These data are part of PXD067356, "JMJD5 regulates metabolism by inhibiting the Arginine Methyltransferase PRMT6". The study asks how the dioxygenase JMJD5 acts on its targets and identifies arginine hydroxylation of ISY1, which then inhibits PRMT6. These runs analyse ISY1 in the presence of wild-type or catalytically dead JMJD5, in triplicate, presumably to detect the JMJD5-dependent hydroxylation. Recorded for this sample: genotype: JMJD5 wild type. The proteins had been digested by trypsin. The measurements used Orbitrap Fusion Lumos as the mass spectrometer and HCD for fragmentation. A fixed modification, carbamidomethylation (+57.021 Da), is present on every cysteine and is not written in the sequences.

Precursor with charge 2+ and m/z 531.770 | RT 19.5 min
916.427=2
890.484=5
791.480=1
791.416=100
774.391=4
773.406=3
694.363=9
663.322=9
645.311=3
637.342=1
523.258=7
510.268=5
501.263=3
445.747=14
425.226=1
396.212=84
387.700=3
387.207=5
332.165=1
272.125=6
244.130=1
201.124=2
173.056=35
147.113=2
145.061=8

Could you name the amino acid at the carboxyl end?
Lysine (K).

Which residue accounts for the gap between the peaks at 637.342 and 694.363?
The observed gap, 57.021, agrees with the residue mass of glycine (G), 57.021.

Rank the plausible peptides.
[Carbamyl]-EVPGNRGYK
How sure: 90%
Close rivals: none close

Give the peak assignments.
145.06: a1, 147.11: y1, 173.06: b1, 244.13: a2, 272.13: b2, 387.70: y7-NH3++, 396.21: y7++, 425.23: int PGNR, 445.75: y8++, 523.26: precursor-NH3++, 637.34: y5, 645.31: int PGNRGY, 694.36: y6, 774.39: y7-NH3, 791.42: y7, 890.48: y8, 916.43: b8

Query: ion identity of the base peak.
The peak at m/z 791.416 comes from y7, that is, the last 7 residues (PGNRGYK), charge 1+.

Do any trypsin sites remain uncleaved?
1 skipped, after R6.

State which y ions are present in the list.
y1, y5, y6, y7 and y8.